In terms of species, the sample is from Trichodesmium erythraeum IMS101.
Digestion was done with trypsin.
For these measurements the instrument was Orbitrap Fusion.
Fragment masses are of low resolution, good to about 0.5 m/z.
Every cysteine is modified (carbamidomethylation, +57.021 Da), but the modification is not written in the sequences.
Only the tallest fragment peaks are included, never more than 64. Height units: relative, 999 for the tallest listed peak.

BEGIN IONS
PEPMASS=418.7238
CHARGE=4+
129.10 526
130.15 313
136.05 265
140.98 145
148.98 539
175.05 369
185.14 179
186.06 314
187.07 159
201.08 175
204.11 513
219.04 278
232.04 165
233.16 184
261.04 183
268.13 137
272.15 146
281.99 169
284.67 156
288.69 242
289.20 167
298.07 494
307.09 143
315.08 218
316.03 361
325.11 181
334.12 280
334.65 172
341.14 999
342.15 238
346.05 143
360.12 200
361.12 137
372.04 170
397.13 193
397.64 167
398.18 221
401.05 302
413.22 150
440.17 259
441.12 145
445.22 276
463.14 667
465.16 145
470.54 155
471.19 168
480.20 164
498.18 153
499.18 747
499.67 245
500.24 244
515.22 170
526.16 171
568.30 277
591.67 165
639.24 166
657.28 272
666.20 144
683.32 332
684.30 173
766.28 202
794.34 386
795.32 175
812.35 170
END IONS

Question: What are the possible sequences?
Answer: TTIM(+15.99)VIGGAEDKVHGK, probability 0.99

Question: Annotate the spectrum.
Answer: 204.11 -> y2; 341.14 -> y3; 440.17 -> y4; 568.30 -> y5; 284.67 -> y5²⁺; 683.32 -> y6; 812.35 -> y7; 471.19 -> y9²⁺; 499.18 -> y10²⁺; 316.03 -> b3; 463.14 -> b4; 129.10 -> y1-H2O; 186.06 -> y2-H2O; 298.07 -> b3-H2O; 175.05 -> a2; 657.28 -> b6-H2O or b13-H2O²⁺; 684.30 -> y6 M+1